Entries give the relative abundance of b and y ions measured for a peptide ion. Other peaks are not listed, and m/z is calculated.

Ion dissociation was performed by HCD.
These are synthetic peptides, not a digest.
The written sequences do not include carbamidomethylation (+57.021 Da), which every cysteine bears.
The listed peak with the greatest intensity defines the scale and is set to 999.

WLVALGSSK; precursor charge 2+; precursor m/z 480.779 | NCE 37
mz[147.113]=190[y1]  mz[234.145]=420[y2]  mz[300.171]=370[b2]
mz[321.177]=430[y3]  mz[378.198]=829[y4]  mz[399.239]=50[b3]
mz[491.282]=709[y5]  mz[562.320]=839[y6]  mz[661.388]=999[y7]
mz[774.472]=430[y8]

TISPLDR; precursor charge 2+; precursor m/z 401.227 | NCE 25
mz[175.119]=50[y1]  mz[215.139]=200[b2]  mz[250.645]=70[y4^2]
mz[294.161]=80[y5^2]  mz[302.171]=40[b3]  mz[403.230]=20[y3]
mz[500.283]=210[y4]  mz[587.315]=999[y5]  mz[700.399]=10[y6]

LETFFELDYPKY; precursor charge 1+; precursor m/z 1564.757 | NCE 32
mz[243.134]=240[b2]  mz[310.176]=390[y2]  mz[344.182]=370[b3]
mz[407.229]=999[y3]  mz[491.250]=220[b4]  mz[570.292]=659[y4]
mz[638.318]=380[b5]  mz[685.319]=300[y5]  mz[767.361]=430[b6]
mz[798.403]=300[y6]  mz[927.446]=160[y7]  mz[995.472]=300[b8]
mz[1158.535]=100[b9]

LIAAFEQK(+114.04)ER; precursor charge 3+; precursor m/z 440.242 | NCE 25
mz[175.119]=100[y1]  mz[227.175]=360[b2]  mz[273.653]=10[y3^2]
mz[298.213]=50[b3]  mz[304.162]=230[y2]  mz[337.683]=40[y4^2]
mz[369.250]=40[b4]  mz[402.204]=60[y5^2]  mz[475.738]=789[y6^2]
mz[511.257]=300[y7^2]  mz[516.318]=20[b5]  mz[546.299]=420[y3]
mz[546.775]=999[y8^2]  mz[603.317]=220[y9^2]  mz[645.361]=20[b6]
mz[674.358]=490[y4]  mz[803.401]=480[y5]  mz[950.469]=280[y6]
mz[1021.506]=80[y7]  mz[1092.543]=20[y8]

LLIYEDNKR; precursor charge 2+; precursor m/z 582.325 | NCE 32
mz[175.119]=120[y1]  mz[227.175]=759[b2]  mz[303.214]=20[y2]
mz[331.167]=10[y5^2]  mz[340.259]=70[b3]  mz[412.698]=220[y6^2]
mz[417.257]=140[y3]  mz[469.241]=370[y7^2]  mz[525.783]=150[y8^2]
mz[532.284]=160[y4]  mz[661.326]=390[y5]  mz[824.390]=999[y6]
mz[937.474]=689[y7]  mz[1050.558]=60[y8]

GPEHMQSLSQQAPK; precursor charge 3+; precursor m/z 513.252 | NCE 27
mz[147.113]=50[y1]  mz[155.081]=20[b2]  mz[244.166]=180[y2]
mz[284.124]=10[b3]  mz[286.164]=20[y5^2]  mz[315.203]=90[y3]
mz[329.680]=80[y6^2]  mz[340.645]=40[b6^2]  mz[384.161]=80[b7^2]
mz[386.222]=30[y7^2]  mz[421.183]=30[b4]  mz[440.703]=50[b8^2]
mz[443.261]=100[y4]  mz[484.219]=30[b9^2]  mz[548.248]=20[b10^2]
mz[552.224]=50[b5]  mz[571.320]=150[y5]  mz[612.277]=20[b11^2]
mz[627.817]=20[y11^2]  mz[647.796]=30[b12^2]  mz[658.352]=999[y6]
mz[680.282]=80[b6]  mz[692.338]=50[y12^2]  mz[767.314]=230[b7]
mz[771.436]=90[y7]  mz[858.468]=120[y8]  mz[880.398]=60[b8]
mz[967.430]=20[b9]